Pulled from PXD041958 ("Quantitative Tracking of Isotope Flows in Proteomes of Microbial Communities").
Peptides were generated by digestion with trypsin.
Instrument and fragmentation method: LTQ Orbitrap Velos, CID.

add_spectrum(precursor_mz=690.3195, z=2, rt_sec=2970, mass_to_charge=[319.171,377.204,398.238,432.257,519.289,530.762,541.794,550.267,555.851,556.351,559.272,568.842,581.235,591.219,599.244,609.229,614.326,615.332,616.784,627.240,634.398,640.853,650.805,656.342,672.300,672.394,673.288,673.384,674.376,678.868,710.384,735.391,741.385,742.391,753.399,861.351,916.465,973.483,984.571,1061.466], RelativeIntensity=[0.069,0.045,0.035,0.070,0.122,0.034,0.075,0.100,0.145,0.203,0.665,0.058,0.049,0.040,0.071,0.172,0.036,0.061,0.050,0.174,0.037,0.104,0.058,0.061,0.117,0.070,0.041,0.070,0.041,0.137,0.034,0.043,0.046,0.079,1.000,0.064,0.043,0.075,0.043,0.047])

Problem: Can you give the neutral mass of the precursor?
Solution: (m/z − 1.00728) × 2 = 1378.624 Da.

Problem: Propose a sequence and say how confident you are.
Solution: FDGSGYPHSLSGR
Estimated probability: 99%
Other contenders: none

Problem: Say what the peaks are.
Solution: 319.171 is y3 | 377.204 is y7^2 | 432.257 is y4 | 519.289 is y5 | 530.762 is y10^2 | 550.267 is y11-H2O^2 | 559.272 is y11^2 | 599.244 is a6 | 609.229 is b6-H2O | 616.784 is y12^2 | 627.240 is b6 | 656.342 is y6 | 735.391 is y7-H2O | 753.399 is y7 | 861.351 is b8 | 916.465 is y8 | 973.483 is y9 | 1061.466 is b10